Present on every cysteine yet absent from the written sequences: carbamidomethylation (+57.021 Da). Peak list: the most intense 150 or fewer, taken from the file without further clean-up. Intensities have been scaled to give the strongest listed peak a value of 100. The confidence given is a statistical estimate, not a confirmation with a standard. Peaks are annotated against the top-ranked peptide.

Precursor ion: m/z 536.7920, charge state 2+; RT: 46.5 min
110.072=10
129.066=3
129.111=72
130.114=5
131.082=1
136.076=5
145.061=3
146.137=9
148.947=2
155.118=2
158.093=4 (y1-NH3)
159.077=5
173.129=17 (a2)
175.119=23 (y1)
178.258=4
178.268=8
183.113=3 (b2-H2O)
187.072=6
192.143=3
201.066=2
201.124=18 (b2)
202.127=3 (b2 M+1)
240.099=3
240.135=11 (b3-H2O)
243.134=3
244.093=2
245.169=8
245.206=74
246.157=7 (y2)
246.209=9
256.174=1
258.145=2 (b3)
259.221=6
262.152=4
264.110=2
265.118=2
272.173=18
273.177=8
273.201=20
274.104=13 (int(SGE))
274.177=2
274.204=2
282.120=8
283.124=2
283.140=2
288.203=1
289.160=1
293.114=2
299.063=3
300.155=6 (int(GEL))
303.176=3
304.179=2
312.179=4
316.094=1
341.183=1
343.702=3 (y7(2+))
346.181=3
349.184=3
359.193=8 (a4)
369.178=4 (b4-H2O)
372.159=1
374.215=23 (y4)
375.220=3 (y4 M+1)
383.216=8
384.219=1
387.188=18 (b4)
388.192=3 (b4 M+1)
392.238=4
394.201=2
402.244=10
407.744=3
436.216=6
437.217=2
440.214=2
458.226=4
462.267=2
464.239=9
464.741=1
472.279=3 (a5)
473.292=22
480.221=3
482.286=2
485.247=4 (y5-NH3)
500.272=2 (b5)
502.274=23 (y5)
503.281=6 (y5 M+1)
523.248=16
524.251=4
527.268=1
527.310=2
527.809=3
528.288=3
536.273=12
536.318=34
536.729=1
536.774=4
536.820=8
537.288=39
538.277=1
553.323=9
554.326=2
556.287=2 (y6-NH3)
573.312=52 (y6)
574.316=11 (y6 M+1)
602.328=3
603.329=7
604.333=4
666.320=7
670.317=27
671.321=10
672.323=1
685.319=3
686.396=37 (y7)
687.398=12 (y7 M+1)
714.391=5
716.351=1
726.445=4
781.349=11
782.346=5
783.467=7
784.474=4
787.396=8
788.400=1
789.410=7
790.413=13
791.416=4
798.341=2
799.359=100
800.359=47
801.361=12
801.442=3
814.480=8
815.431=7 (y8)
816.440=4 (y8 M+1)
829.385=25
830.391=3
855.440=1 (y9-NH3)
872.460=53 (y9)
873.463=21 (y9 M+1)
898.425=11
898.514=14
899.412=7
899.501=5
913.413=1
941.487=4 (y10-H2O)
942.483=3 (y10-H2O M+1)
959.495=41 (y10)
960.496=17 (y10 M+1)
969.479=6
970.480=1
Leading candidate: LSGELAQGAAR (prob. 99%)
Theoretical neutral mass: 1071.5673 Da
Matched intensity: 33%
Cleavages seen: 9 of 10
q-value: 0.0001
From protein: DNA polymerase I (polA, Q2KDW0)
Position in protein: 619-629
Species: Rhizobium etli
Measured neutral mass: 1071.569 Da

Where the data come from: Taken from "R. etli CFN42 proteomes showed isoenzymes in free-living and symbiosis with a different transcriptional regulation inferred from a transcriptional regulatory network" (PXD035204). The sample was sourced from Rhizobium etli CFN 42. Comparative proteomics of Rhizobium etli CFN42 grown free-living for 6 h in ammonium-succinate minimal medium versus bacteroids isolated from Phaseolus vulgaris nodules at 18 days post-inoculation. Protein profiles were used to identify condition-specific isoenzymes and to infer transcriptional regulatory networks for each state. The protease here was trypsin. These are HCD spectra acquired on LTQ.